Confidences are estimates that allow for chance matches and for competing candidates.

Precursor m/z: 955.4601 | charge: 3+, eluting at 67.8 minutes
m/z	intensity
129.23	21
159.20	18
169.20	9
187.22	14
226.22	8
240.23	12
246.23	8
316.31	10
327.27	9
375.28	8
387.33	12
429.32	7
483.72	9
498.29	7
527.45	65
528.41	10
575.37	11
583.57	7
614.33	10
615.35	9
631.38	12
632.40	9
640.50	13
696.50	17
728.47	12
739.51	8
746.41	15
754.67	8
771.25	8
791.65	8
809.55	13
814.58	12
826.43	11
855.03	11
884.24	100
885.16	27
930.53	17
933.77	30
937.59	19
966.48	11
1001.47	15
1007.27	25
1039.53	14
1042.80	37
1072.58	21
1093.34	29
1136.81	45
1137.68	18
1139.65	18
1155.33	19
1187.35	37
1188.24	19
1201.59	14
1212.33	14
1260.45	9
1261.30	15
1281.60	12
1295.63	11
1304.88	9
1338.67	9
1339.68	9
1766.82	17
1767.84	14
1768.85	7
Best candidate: VSASFTSTAM[Oxidation]VPETTHEAAAIDEDVLR
Certainty: secure, 99%
Mods: oxidation on M10 | Chemical formula: C121H194N32O46S | Error: +1.4 ppm | Share of listed intensity explained: 56% | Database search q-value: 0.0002 | Protein match: RING-type E3 ubiquitin-protein ligase PPIL2 (PPIL2, Q13356) | Location: 246-272 | Organism: Homo sapiens | Observed mass: 2863.358 Da | Stretches of unproven order: V1-S2, A3-S4, P12-E13, A20-I21, E23-D24, V25-R27
Peaks accounted for: a2 at 159.20, b2-H2O at 169.20, b2 at 187.22, b3-H2O at 240.23, y5 2+ at 316.31, b4-H2O at 327.27, y3 at 387.33, b6-H2O at 575.37, y5-NH3 at 614.33, y5 at 631.38, y6 at 746.41, b15-H2O 2+ at 754.67, y14 2+ at 771.25, y22 3+ at 791.65, y15-H2O 2+ at 826.43, y16 2+ at 884.24, y8 at 930.53, y17 2+ at 933.77, y9 at 1001.47, y18 2+ at 1007.27, y19 2+ at 1042.80, y10 at 1072.58, y20 2+ at 1093.34, y21 2+ at 1136.81, y22 2+ at 1187.35, y11 at 1201.59, y23 2+ at 1260.45, y12 at 1338.67, y25 2+ at 1339.68, y16 at 1766.82, y16 isotope at 1767.84

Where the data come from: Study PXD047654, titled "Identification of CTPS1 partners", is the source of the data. Sample from Homo sapiens. Sample conditions: strain: HEK293T; material: cells; extract: GFP-Trap immunoprecipitate, on-bead tryptic digest. Digestion of the proteins employed trypsin. Acquisition details: instrument Orbitrap Fusion, fragmentation HCD. Fragment masses are of low resolution, good to about 0.5 m/z.